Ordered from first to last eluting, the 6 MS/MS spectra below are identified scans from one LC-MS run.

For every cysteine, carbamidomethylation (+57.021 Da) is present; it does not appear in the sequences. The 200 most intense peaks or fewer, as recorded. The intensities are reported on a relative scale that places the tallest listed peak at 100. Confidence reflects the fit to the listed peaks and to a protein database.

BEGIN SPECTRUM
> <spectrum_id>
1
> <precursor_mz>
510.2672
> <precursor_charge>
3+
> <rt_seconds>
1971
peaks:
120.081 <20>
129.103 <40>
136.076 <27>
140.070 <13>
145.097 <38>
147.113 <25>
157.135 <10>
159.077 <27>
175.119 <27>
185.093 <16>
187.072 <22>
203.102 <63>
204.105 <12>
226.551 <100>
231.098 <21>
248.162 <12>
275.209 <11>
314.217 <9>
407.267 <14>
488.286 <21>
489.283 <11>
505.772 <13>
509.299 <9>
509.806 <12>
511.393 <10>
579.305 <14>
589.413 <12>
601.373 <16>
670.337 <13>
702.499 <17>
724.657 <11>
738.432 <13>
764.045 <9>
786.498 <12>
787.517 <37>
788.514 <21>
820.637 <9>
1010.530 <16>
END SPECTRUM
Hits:
1. TAQAFGSQHILAER: probable
Elemental formula: C66H105N21O21 | Bonds covered: 6 of 13
Peak assignments:
  175.119 y1
  488.286 y4
  601.373 y5
  738.432 y6
  1010.530 y9
  505.772 y9(2+)
  579.305 y10(2+)
  670.337 y12-17(2+)
  145.097 a2
  120.081 imm F

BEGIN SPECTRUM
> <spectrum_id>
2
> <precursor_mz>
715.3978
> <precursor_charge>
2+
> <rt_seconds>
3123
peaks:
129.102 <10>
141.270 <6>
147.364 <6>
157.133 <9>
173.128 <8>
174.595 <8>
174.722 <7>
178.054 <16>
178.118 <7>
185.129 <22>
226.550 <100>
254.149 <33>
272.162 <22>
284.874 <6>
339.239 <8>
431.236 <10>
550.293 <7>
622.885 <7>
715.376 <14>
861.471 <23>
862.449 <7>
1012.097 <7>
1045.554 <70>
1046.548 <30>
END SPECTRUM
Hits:
1. LASIPSPLTNTSTK: probable
Elemental formula: C62H108N16O22 | Bonds covered: 5 of 13
Peak assignments:
  550.293 y5
  861.471 y8
  431.236 y8(2+)
  1045.554 y10
  185.129 b2
  272.162 b3
  129.102 y1-18
  254.149 b3-18
  157.133 a2

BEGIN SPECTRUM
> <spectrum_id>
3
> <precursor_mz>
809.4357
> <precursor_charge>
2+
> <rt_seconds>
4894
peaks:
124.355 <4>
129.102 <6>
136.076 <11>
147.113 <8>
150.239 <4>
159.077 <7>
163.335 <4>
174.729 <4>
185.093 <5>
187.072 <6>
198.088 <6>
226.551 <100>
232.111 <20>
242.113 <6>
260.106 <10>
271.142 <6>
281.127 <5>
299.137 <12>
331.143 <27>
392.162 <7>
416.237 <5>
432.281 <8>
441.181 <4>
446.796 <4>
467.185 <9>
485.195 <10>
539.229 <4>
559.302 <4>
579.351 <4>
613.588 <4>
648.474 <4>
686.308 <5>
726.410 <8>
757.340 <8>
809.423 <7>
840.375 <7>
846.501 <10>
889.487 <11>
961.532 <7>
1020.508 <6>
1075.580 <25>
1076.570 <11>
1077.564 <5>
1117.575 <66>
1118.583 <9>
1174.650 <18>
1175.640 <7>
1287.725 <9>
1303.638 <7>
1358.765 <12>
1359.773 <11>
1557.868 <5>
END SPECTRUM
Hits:
1. CVALVNDTVGTLLSR: probable
Elemental formula: C68H120N20O23S | Bonds covered: 6 of 14
Peak assignments:
  846.501 y8
  961.532 y9
  1075.580 y10
  1174.650 y11
  1287.725 y12
  1358.765 y13
  260.106 b2
  331.143 b3
  232.111 a2
  1359.773 y13 M+1
Probably co-isolated: GGTTGEPMYFFATIK (2+), giving y1 147.113, y4 432.281, y5 579.351, y7 889.487, y9 1117.575, y11 1303.638

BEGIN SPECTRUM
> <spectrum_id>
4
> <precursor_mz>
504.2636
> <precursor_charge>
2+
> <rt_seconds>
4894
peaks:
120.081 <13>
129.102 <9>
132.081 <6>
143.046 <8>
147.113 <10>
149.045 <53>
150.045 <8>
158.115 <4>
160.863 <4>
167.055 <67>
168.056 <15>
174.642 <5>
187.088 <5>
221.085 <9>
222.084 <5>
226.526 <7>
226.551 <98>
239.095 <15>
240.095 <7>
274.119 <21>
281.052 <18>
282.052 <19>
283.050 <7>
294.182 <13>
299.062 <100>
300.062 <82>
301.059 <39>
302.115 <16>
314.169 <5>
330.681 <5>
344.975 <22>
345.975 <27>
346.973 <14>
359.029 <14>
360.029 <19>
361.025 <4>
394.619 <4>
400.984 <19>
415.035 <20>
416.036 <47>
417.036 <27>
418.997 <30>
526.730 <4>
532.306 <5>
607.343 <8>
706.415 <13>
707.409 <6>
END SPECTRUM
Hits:
1. DWVLAEFK: probable
Elemental formula: C49H70N10O13 | Bonds covered: 4 of 7
Peak assignments:
  147.113 y1
  294.182 y2
  607.343 y5
  706.415 y6
  302.115 b2
  129.102 y1-18
  274.119 a2
  120.081 imm F

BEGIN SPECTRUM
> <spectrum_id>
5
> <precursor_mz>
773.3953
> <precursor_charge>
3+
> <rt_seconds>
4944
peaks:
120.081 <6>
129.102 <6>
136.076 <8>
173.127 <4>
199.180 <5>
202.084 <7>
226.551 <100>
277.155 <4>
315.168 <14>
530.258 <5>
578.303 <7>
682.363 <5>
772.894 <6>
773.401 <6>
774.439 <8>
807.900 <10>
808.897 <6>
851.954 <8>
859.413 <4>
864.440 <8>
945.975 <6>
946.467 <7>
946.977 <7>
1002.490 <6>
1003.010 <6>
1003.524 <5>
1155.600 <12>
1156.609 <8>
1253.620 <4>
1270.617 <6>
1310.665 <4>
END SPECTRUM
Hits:
1. NSLLYLACIDPAKDLTPEER: probable
Elemental formula: C101H164N26O34S | Bonds covered: 9 of 19
Peak assignments:
  530.258 y4
  859.413 y7
  1155.600 y10
  578.303 y10(2+)
  1270.617 y11
  807.900 y14(2+)
  864.440 y15(2+)
  945.975 y16(2+)
  1002.490 y17(2+)
  202.084 b2
  315.168 b3
  1253.620 y11-17
  773.401 precursor(3+)
  277.155 internal LY
  136.076 imm Y
  1156.609 y10 M+1

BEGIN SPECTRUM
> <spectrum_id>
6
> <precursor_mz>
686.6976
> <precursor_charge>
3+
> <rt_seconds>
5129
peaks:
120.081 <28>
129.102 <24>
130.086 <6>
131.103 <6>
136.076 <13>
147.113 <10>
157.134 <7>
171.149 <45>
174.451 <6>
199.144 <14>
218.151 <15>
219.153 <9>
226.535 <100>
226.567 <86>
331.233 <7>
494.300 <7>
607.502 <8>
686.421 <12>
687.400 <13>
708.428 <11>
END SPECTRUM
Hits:
1. VVQDEDKFELFTIYIAK: probable
Elemental formula: C97H148N20O29 | Bonds covered: 6 of 16
Peak assignments:
  147.113 y1
  218.151 y2
  331.233 y3
  494.300 y4
  708.428 y6
  199.144 b2
  129.102 y1-18
  130.086 y1-17
  171.149 a2
  120.081 imm F
  136.076 imm Y

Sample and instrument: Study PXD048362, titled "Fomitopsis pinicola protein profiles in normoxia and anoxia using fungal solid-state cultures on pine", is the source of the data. The sample derives from Fomitopsis pinicola. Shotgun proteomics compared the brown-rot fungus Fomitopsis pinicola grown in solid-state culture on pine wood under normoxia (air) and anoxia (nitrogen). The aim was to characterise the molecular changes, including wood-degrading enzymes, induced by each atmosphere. Digestion enzyme: trypsin. What were the spectra measured on? Orbitrap Exploris 480.